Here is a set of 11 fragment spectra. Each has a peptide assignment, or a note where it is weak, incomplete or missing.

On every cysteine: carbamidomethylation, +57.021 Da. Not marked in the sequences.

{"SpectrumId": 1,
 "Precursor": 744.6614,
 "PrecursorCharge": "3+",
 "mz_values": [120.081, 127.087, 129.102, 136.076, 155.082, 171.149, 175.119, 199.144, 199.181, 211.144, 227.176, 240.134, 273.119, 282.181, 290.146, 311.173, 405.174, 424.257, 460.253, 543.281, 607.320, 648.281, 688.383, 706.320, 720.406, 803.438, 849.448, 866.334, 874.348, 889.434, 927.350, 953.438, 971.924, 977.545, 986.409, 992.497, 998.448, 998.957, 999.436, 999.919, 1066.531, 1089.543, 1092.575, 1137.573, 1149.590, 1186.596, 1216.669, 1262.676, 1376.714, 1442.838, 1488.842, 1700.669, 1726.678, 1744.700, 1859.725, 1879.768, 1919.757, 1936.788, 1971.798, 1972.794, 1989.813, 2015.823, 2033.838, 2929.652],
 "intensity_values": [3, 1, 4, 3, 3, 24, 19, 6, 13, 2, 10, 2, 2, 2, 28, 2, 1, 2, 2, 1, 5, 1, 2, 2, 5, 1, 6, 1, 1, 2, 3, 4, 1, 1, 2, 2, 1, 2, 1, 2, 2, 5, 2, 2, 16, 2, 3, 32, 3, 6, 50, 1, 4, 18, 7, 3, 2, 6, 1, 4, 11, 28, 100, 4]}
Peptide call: VVPGTNYNLEIQCGMIDDR, carrying a calcium ion in place of two protons (+37.947 Da) at an undetermined site (0.40)
Measured neutral mass: 2230.962 Da
Interpreted peaks: 175.119: y1 | 290.146: y2 | 405.174: y3 | 706.320: y6 | 1879.768: y15 | 1936.788: y16 | 2033.838: y17 | 199.144: b2 | 273.119: y2-17 | 1919.757: y16-17 | 2015.823: y17-18 | 171.149: a2 | 127.087: int. PG-28 | 155.082: int. PG | 136.076: immonium Y

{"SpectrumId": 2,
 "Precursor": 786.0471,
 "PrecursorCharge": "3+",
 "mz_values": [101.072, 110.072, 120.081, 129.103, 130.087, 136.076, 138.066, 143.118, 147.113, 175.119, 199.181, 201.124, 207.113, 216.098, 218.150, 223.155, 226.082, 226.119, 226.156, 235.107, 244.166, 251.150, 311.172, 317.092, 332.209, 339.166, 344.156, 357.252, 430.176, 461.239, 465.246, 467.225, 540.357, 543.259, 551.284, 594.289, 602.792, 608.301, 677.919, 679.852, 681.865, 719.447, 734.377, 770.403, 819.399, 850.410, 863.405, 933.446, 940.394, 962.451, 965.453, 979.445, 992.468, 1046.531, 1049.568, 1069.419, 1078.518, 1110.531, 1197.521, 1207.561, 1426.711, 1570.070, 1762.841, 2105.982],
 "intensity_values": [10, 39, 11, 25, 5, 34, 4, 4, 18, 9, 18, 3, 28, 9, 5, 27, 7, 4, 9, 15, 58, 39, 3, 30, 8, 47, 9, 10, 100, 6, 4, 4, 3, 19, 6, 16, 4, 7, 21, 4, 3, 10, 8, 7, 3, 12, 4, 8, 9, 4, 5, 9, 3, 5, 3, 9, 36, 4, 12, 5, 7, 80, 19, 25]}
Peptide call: HLVDEPQNLIKQ[Deamidated]NCDQFEK (0.90); HLVDEPQNLIKQN[Deamidated]CDQFEK (0.05)
The fragments leave the site open.
Theoretical neutral mass: 2355.1165 Da
Error: +1.3 ppm
Bonds covered: 10 of 18
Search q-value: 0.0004
Organism: Bos taurus
Measured neutral mass: 2355.119 Da
Interpreted peaks (first sequence): 147.113: y1 | 551.284: y4 | 1069.419: y8 | 1197.521: y9 | 1762.841: y14 | 2105.982: y17 | 251.150: b2 | 465.246: b4 | 594.289: b5 | 819.399: b7 | 933.446: b8 | 467.225: b8^2 | 1046.531: b9 | 129.103: y1-18 | 130.087: y1-17 | 332.209: b3-18 | 223.155: a2 | 101.072: immonium Q | 110.072: immonium H | 120.081: immonium F

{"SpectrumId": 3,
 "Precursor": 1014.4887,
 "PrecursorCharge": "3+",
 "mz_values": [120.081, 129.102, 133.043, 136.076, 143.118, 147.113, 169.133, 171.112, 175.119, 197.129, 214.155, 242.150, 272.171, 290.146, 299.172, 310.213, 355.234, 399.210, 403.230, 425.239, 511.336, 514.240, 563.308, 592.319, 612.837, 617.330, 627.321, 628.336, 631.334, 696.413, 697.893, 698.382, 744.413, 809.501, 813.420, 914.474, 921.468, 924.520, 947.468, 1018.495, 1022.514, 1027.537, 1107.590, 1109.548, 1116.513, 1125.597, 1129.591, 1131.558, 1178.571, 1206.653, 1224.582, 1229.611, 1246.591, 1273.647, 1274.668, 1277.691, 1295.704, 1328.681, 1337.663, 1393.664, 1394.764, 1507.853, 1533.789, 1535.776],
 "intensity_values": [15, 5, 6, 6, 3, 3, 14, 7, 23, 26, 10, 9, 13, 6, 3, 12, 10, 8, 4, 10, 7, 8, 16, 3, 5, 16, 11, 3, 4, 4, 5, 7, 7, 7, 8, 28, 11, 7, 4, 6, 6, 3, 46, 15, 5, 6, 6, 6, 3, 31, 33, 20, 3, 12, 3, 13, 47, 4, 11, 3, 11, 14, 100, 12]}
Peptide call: QLLCGNTSM[Oxidation]IFTNSEVSDITSVLDSHR at M+1 (0.85)
Theoretical neutral mass: 3039.4278 Da
Bonds covered: 10 of 26
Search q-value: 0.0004
Organism: Trypanosoma brucei
Measured neutral mass: 3040.444 Da (M+1 peak)
Interpreted peaks: 175.119: y1 | 399.210: y3 | 514.240: y4 | 627.321: y5 | 813.420: y7 | 914.474: y8 | 1229.611: y11 | 1328.681: y12 | 242.150: b2 | 355.234: b3 | 1116.513: b10-18 | 214.155: a2 | 120.081: immonium F | 133.043: immonium C(cam)

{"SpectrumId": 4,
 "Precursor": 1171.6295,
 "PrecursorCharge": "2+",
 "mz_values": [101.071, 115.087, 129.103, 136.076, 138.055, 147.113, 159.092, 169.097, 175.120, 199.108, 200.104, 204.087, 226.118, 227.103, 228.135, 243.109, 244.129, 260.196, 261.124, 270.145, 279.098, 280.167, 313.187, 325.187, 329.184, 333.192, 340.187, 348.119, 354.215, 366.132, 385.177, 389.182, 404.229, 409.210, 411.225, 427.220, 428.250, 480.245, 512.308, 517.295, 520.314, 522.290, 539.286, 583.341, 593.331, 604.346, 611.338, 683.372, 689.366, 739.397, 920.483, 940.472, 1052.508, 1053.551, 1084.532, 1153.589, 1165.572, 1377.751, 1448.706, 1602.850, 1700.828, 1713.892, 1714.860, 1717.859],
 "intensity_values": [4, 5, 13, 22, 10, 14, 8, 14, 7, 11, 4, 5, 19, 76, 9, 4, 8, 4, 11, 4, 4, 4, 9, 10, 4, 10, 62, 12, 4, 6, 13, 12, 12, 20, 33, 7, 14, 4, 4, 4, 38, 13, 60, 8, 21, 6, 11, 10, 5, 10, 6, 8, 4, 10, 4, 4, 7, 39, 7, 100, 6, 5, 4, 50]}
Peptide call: SLPELAQPQPVQLQEYPYLK at M+1 (0.99)
Theoretical neutral mass: 2340.2365 Da
Bonds covered: 10 of 19
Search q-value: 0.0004
Organism: Trypanosoma brucei
Measured neutral mass: 2341.244 Da (M+1 peak)
Interpreted peaks: 147.113: y1 | 260.196: y2 | 520.314: y4 | 683.372: y5 | 940.472: y7 | 1053.551: y8 | 1377.751: y11 | 689.366: y11^2 | 1602.850: y13 | 427.220: b4 | 611.338: b6 | 739.397: b7 | 129.103: y1-18 | 1713.892: y14-17 | 280.167: b3-18 | 409.210: b4-18 | 522.290: b5-18 | 593.331: b6-18 | 583.341: a6 | 313.187: int. LAQ | 325.187: int. QPV | 340.187: int. LPE | 411.225: int. PELA | 101.071: immonium Q | 136.076: immonium Y

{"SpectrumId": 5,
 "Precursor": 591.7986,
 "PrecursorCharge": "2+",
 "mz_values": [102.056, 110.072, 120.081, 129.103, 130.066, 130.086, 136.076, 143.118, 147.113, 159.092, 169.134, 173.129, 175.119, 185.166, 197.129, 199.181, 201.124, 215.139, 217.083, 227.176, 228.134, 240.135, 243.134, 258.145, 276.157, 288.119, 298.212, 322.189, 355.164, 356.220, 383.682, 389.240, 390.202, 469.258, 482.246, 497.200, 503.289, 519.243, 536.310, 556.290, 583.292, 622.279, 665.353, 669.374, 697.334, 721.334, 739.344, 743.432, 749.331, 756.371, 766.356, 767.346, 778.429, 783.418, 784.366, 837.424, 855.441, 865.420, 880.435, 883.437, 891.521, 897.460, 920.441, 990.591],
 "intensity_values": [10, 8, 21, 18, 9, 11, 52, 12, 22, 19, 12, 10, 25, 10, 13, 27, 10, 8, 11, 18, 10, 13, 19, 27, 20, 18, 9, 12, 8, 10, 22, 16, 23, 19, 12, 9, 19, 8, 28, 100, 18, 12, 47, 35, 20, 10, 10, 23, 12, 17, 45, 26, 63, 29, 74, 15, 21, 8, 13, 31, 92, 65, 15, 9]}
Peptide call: N[Deamidated]GLNNISFFR (0.95)
Theoretical neutral mass: 1181.5829 Da
Error: -0.2 ppm
Bonds covered: 7 of 9
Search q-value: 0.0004
Organism: Trypanosoma brucei
Measured neutral mass: 1181.583 Da
Interpreted peaks: 175.119: y1 | 322.189: y2 | 469.258: y3 | 556.290: y4 | 669.374: y5 | 783.418: y6 | 897.460: y7 | 880.435: y7-17 | 497.200: b5-17 | 258.145: a3 | 583.292: prec-17^2 | 120.081: immonium F

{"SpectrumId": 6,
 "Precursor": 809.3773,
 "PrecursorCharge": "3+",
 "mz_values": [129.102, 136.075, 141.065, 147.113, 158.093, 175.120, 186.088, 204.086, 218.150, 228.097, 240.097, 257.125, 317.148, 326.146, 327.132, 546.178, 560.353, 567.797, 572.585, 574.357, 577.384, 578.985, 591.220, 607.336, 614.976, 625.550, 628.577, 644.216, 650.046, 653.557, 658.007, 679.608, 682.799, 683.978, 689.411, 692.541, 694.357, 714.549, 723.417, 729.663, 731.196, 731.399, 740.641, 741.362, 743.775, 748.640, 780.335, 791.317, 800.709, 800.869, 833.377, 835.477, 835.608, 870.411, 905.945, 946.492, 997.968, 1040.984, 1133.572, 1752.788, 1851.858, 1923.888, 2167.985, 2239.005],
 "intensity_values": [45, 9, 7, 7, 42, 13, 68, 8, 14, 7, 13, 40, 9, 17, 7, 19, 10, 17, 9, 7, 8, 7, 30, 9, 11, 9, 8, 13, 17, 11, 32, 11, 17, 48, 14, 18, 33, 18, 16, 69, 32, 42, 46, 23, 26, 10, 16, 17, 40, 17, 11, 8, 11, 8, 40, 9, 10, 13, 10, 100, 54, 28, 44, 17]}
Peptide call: NAASSAAVSSNSEDGGSAASEKEVAK at M+2 (0.90)
Theoretical neutral mass: 2423.1048 Da
Bonds covered: 10 of 25
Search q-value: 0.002
Organism: Trypanosoma brucei
Measured neutral mass: 2425.110 Da (M+2 peak)
Interpreted peaks: 147.113: y1 | 218.150: y2 | 574.357: y5 | 1133.572: y12 | 833.377: y17^2 | 1752.788: y18 | 1851.858: y19 | 1040.984: y22^2 | 2167.985: y23 | 2239.005: y24 | 186.088: b2 | 257.125: b3 | 129.102: y1-18 | 240.097: b3-17 | 326.146: b4-18 | 327.132: b4-17 | 741.362: b9-18 | 158.093: a2 | 317.148: int. AASS

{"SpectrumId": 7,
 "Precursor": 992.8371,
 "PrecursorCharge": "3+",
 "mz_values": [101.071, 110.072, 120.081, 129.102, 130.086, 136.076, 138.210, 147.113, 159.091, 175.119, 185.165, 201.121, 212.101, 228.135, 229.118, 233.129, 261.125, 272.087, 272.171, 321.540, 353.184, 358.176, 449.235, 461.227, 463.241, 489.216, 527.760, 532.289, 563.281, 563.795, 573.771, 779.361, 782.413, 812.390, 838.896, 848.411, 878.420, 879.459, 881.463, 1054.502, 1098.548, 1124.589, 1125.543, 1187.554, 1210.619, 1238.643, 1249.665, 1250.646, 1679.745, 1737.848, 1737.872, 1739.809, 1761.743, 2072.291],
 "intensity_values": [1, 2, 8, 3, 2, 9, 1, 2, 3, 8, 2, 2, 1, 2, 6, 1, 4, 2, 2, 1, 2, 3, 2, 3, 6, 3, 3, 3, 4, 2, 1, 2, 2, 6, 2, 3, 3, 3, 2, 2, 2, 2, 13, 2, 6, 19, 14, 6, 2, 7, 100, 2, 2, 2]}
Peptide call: ERQPTAELEALPPYMPESMILQLYR at M+1 (0.90)
Theoretical neutral mass: 2974.4933 Da
Bonds covered: 7 of 24
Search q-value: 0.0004
Organism: Trypanosoma brucei
Measured neutral mass: 2975.489 Da (M+1 peak)
Interpreted peaks: 175.119: y1 | 1249.665: y10 | 1737.872: y14 | 812.390: b7 | 463.241: b8^2 | 527.760: b9^2 | 1125.543: b10 | 563.281: b10^2 | 1238.643: b11 | 233.129: int. PY-28 | 261.125: int. PY | 358.176: int. PPY | 489.216: int. PPYM | 101.071: immonium Q | 136.076: immonium Y

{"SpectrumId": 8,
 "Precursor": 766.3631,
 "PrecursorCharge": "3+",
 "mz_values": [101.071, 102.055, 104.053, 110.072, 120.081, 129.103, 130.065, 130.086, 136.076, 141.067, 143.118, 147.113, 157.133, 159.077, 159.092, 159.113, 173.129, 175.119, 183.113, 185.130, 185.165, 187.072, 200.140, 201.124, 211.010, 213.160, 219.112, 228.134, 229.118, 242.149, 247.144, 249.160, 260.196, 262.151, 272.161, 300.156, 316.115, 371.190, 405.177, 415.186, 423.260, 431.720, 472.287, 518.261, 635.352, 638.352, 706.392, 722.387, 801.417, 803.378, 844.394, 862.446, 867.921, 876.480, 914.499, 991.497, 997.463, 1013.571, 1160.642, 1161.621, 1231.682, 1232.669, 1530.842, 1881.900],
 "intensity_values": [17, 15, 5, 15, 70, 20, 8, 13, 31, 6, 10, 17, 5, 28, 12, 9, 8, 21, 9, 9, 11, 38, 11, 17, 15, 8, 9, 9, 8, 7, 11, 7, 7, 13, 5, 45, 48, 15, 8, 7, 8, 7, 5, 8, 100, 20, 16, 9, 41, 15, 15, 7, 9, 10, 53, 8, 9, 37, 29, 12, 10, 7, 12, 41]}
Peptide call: DAEVFLQMASHFVESGHYTK at M+1 (0.85)
Theoretical neutral mass: 2295.0630 Da
Bonds covered: 5 of 19
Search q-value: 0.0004
Organism: Trypanosoma brucei
Measured neutral mass: 2296.067 Da (M+1 peak)
Interpreted peaks: 147.113: y1 | 867.921: y15^2 | 1881.900: y16 | 187.072: b2 | 316.115: b3 | 415.186: b4 | 129.103: y1-18 | 130.086: y1-17 | 159.077: a2 | 300.156: int. AEV | 101.071: immonium Q | 102.055: immonium E | 104.053: immonium M | 110.072: immonium H | 120.081: immonium F | 136.076: immonium Y

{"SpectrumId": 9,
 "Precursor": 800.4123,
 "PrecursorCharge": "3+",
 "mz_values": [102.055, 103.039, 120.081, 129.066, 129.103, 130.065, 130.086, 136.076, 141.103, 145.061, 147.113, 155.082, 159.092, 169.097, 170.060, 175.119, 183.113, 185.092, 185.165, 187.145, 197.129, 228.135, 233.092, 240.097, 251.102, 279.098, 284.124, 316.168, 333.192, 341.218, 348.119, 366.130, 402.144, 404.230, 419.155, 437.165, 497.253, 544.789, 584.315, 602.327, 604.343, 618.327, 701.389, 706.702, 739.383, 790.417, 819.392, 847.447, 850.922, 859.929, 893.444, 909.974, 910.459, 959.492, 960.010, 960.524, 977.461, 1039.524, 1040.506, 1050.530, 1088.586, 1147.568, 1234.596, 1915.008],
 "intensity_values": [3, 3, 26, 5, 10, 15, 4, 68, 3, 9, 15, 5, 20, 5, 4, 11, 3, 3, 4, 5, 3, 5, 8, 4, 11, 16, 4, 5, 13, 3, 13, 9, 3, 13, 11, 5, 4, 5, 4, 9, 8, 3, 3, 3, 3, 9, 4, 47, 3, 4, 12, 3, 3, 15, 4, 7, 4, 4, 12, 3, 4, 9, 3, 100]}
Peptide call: VLQFESPTYVSPGEYVVVGGDR at M+1 (0.50); TVSERPADKVEVETSGWQVPGK (0.05)
More than one sequence is compatible with the scan.
Measured neutral mass: 2398.215 Da (M+1 peak)
Interpreted peaks (first sequence): 175.119: y1 | 602.327: y6 | 701.389: y7 | 497.253: y9^2 | 1050.530: y10 | 1147.568: y11 | 1234.596: y12 | 341.218: b3 | 584.315: y6-18 | 847.447: y8-17 | 185.165: a2 | 284.124: int. PGE | 102.055: immonium E | 120.081: immonium F | 136.076: immonium Y

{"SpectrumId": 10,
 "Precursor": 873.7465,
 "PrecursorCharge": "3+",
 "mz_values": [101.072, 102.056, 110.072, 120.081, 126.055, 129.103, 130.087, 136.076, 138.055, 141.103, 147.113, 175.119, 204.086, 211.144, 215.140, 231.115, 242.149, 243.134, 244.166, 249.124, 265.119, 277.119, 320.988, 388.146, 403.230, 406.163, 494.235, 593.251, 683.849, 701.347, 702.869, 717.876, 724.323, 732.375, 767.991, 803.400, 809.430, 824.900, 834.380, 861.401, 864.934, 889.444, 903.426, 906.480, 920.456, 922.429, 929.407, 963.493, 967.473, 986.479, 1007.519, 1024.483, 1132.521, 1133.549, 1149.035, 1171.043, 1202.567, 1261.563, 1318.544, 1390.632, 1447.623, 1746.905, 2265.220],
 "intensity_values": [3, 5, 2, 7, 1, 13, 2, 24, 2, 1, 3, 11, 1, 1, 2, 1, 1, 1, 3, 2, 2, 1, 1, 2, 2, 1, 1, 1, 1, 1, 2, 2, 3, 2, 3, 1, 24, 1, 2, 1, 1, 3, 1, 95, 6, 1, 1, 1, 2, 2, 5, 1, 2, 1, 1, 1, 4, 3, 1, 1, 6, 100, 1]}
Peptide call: EFELQRAEEEEGYTPPTAHLDR at M+2 (0.99)
Theoretical neutral mass: 2616.2092 Da
Bonds covered: 12 of 21
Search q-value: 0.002
Measured neutral mass: 2618.218 Da (M+2 peak)
Interpreted peaks: 175.119: y1 | 403.230: y3 | 809.430: y7 | 906.480: y8 | 1007.519: y9 | 1171.043: y20^2 | 277.119: b2 | 406.163: b3 | 803.400: b6 | 1132.521: b9 | 1261.563: b10 | 1390.632: b11 | 1447.623: b12 | 724.323: b12^2 | 889.444: y8-17 | 388.146: b3-18 | 102.056: a1 | 249.124: a2 | 215.140: int. EL-28 | 242.149: int. LQ | 243.134: int. EL | 265.119: int. YT | 101.072: immonium Q | 110.072: immonium H | 120.081: immonium F | 136.076: immonium Y

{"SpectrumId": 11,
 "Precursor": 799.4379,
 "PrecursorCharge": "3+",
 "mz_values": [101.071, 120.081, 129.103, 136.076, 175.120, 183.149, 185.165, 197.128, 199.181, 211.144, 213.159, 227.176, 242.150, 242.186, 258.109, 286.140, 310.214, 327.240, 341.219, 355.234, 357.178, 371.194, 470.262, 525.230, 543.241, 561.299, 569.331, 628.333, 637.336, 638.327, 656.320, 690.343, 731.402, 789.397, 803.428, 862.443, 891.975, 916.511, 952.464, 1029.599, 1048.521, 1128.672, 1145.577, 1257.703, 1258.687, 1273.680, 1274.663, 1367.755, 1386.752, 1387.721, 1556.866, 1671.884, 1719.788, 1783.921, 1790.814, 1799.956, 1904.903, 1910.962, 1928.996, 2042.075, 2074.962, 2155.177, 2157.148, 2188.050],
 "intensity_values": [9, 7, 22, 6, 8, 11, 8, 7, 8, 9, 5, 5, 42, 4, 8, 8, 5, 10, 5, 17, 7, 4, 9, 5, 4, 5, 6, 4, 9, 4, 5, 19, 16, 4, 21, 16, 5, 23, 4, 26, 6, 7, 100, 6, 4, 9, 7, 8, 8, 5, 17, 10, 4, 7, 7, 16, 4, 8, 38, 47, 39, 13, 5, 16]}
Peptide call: GALLLEQDGIIKPWMGGEISLR (0.99)
Theoretical neutral mass: 2395.2934 Da
Error: -0.6 ppm
Bonds covered: 13 of 21
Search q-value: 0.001
Organism: Escherichia coli
Measured neutral mass: 2395.292 Da
Peptide ends: one end was not made by the enzyme
Interpreted peaks: 175.120: y1 | 731.402: y7 | 862.443: y8 | 1048.521: y9 | 1145.577: y10 | 1273.680: y11 | 637.336: y11^2 | 1386.752: y12 | 1556.866: y14 | 1671.884: y15 | 1799.956: y16 | 1928.996: y17 | 2042.075: y18 | 2155.177: y19 | 242.150: b3 | 355.234: b4 | 628.333: y11-18^2 | 891.975: y16-17^2 | 1910.962: y17-18 | 101.071: a2 | 327.240: a4 | 199.181: int. LL-28 | 227.176: int. LL | 242.186: int. IK | 258.109: int. EQ | 286.140: int. DGI | 357.178: int. GGEI | 371.194: int. LEQ

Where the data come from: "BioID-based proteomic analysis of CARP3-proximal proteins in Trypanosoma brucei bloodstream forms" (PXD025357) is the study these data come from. Source species: Trypanosoma brucei. Enzyme: trypsin. The measurements were made on Q Exactive. Peaks come from MaxQuant's processed lists, in which most multiply charged fragments are given as 1+.